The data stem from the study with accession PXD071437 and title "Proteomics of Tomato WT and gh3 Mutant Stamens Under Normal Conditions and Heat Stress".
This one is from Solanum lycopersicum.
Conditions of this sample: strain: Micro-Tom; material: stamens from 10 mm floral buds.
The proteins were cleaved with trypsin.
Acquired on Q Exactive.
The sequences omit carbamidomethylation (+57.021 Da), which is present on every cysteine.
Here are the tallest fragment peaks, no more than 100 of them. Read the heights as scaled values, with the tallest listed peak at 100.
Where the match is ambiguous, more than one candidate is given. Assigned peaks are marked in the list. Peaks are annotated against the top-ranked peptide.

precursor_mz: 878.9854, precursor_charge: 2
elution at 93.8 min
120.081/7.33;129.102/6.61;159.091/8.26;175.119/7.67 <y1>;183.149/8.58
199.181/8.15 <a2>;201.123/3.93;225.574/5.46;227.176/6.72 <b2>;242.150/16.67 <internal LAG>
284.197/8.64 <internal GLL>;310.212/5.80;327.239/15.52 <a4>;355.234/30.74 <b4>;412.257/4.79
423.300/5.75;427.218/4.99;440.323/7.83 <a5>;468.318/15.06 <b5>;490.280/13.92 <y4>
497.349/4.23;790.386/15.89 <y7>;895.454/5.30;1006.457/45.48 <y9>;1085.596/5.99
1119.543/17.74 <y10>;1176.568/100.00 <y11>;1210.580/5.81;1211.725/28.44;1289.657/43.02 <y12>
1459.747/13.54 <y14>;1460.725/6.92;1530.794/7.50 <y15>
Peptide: LLAGLLGIESGQDAMIR - almost certain
PTMs: none; Molecular formula: C76H133N21O24S; Calculated monoisotopic mass: 1755.9553 Da; Error: +0.5 ppm; Bond coverage: 10 of 16; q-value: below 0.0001; Species: Solanum lycopersicum; Precursor neutral mass: 1755.956 Da; Stretches of unproven order: E9-S10, G11-D13, A14-I16